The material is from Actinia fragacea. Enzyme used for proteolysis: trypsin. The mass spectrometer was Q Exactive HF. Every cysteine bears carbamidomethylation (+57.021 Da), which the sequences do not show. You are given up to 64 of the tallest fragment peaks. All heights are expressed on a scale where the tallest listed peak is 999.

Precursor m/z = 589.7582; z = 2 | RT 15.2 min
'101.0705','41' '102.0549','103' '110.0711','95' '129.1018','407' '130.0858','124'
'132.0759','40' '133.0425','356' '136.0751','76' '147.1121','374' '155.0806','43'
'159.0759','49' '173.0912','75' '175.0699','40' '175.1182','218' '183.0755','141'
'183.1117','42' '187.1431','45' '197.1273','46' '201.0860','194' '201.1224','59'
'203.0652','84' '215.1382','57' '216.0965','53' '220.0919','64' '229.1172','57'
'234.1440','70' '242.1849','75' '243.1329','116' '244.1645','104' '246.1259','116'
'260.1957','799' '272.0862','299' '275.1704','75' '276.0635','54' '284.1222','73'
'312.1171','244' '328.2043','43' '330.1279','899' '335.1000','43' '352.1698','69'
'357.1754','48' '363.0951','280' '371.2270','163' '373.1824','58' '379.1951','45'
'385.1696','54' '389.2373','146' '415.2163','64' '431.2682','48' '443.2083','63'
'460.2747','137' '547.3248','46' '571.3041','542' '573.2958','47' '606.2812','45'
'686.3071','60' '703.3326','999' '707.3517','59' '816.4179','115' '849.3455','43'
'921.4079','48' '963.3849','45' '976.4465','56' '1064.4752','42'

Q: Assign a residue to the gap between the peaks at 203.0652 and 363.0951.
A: That is a gap of 160.0299, so it matches cysteine (C) with carbamidomethylation (residue mass 160.0306).

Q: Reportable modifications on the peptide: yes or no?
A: No reportable modification.

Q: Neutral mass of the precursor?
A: It comes to 1177.502 Da, via (m/z − 1.00728) × 2.

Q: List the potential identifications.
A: SDCLPNSTER
Conf.: 99%

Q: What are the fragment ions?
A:
703.3326: y6
133.0425: immonium C(cam)
363.0951: b3
175.1182: y1
816.4179: y7
102.0549: immonium E
203.0652: b2
352.1698: y6 2+
686.3071: y6-NH3
976.4465: y8
606.2812: y5
335.1000: a3
175.0699: a2

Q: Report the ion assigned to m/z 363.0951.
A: The identity of the m/z 363.0951 peak is b3: the first 3 residues (SDC), charge 1+.

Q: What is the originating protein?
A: Heterogeneous nuclear ribonucleoprotein K-like (LOC116294627, A0A6P8HZM3, Actinia tenebrosa), residues 176 to 185.